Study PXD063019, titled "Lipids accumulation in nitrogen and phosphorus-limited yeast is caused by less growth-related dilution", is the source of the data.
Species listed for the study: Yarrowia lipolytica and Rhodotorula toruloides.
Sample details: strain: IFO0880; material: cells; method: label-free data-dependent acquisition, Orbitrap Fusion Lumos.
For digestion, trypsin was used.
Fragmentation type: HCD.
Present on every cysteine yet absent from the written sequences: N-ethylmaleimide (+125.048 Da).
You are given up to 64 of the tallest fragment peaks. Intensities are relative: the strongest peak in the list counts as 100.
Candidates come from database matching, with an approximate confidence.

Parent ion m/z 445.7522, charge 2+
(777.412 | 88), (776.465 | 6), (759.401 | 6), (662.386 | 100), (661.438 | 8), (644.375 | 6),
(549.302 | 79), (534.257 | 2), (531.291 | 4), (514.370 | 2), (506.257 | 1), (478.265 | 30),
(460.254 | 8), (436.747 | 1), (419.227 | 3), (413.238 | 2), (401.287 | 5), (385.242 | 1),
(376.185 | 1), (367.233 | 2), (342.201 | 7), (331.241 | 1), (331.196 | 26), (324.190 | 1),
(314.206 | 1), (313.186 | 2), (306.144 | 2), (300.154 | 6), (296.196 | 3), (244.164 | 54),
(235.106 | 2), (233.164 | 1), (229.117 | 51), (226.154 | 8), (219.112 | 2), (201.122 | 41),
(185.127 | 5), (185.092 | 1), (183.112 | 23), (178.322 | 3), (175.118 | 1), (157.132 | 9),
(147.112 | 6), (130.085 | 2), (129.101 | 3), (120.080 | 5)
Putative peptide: LDIAFSPK - 99%
Elemental formula: C42H67N9O12 | Calculated mass: 889.4909 Da | Precursor mass error: -1.2 ppm | Share of listed intensity explained: 90% | Cleavages seen: 7 of 7 | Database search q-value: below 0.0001 | Measured neutral mass: 889.490 Da | Termini: one end was not made by the enzyme | Order not fixed by the main ion series: none
Fragment assignments: 147.112 y1, 244.164 y2, 331.196 y3, 478.265 y4, 549.302 y5, 662.386 y6, 777.412 y7, 229.117 b2, 342.201 b3, 413.238 b4, 129.101 y1-H2O, 130.085 y1-NH3, 226.154 y2-H2O, 313.186 y3-H2O, 460.254 y4-H2O, 531.291 y5-H2O, 644.375 y6-H2O, 759.401 y7-H2O, 324.190 b3-H2O, 201.122 a2, 314.206 a3, 385.242 a4, 436.747 prec-H2O 2+, 157.132 IA-CO internal, 185.092 SP internal, 185.127 IA internal, 219.112 AF internal, 235.106 FS internal, 300.154 DIA internal, 306.144 AFS internal, 419.227 IAFS internal, 120.080 immonium F